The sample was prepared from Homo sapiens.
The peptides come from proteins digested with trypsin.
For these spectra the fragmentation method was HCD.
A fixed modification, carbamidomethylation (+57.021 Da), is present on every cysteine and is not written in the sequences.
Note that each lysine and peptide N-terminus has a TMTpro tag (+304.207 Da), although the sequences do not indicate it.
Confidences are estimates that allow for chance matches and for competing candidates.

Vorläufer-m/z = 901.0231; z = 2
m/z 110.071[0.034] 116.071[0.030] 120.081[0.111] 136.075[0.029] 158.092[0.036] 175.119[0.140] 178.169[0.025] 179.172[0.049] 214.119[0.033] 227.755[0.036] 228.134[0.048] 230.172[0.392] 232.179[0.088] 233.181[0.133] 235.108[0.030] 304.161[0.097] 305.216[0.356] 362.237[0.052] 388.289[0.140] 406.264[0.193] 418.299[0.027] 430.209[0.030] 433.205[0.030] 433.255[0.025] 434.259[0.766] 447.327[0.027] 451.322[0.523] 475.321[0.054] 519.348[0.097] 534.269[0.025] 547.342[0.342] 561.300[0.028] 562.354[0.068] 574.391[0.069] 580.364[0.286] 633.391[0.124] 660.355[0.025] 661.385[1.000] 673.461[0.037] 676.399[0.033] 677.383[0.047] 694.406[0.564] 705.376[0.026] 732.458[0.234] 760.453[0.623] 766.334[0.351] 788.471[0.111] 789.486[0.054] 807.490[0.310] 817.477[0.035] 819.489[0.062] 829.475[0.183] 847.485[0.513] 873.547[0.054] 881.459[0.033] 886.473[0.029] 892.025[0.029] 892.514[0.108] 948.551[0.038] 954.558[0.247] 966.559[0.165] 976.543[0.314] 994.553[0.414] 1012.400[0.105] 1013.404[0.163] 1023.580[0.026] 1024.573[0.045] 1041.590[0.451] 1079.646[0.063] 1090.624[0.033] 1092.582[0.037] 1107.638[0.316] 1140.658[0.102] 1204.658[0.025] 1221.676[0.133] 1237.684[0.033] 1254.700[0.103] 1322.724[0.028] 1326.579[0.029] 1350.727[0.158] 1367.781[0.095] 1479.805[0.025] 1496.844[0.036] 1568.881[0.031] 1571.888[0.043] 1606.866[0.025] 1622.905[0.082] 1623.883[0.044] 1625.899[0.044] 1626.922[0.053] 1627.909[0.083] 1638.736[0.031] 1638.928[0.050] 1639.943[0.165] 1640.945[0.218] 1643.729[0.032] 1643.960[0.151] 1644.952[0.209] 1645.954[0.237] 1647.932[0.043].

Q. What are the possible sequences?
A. ELNVSFINEK
Confidence: confident, 99%
Could also be: -

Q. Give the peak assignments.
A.
- 120.081: imm. F
- 214.119: int NV
- 228.134: int LN
- 235.108: int SF
- 305.216: intact tag
- 406.264: a1
- 434.259: b1
- 451.322: y1
- 519.348: a2
- 547.342: b2
- 562.354: y2-H2O
- 580.364: y2
- 633.391: a3
- 661.385: b3
- 676.399: y3-H2O
- 677.383: y3-NH3
- 694.406: y3
- 732.458: a4
- 760.453: b4
- 789.486: y4-H2O
- 807.490: y4
- 819.489: a5
- 829.475: b5-H2O
- 847.485: b5
- 892.025: p-H2O^2
- 892.514: p-NH3^2
- 954.558: y5
- 966.559: a6
- 976.543: b6-H2O
- 994.553: b6
- 1023.580: y6-H2O
- 1024.573: y6-NH3
- 1041.590: y6
- 1079.646: a7
- 1107.638: b7
- 1140.658: y7
- 1204.658: b8-NH3
- 1221.676: b8
- 1237.684: y8-NH3
- 1254.700: y8
- 1322.724: a9
- 1350.727: b9
- 1367.781: y9
Looks chimeric with: GLVVDMDGFEEER (2+), giving y1 175.119, y2 304.161, y3 433.205, b2 475.321, b3 574.391, b4 673.461, y6 766.334, y8 1012.400